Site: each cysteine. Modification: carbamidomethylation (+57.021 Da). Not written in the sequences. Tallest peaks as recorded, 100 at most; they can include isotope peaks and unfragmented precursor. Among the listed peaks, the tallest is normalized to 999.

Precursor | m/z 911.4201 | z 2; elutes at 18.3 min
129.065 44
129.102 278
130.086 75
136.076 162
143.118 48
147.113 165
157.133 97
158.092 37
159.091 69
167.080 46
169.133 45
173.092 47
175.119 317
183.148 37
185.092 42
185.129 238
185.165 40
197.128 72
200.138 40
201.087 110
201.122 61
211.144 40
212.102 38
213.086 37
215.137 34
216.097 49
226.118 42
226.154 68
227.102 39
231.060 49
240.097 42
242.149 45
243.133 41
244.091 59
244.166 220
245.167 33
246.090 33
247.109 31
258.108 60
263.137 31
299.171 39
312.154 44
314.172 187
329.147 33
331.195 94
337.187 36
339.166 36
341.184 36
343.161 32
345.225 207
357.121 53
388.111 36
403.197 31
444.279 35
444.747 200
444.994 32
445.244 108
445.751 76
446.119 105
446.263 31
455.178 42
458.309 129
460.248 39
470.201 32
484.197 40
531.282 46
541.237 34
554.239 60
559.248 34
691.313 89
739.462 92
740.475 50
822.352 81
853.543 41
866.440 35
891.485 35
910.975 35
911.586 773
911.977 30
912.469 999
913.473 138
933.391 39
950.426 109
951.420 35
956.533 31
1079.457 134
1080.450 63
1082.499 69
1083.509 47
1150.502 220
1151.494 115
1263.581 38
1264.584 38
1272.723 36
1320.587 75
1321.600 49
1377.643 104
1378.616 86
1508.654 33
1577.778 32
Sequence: none found
Measured neutral mass: 1820.826 Da

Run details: Enzymatic digestion was performed using trypsin. The fragmentation method was HCD, and the measurements were made on Q Exactive.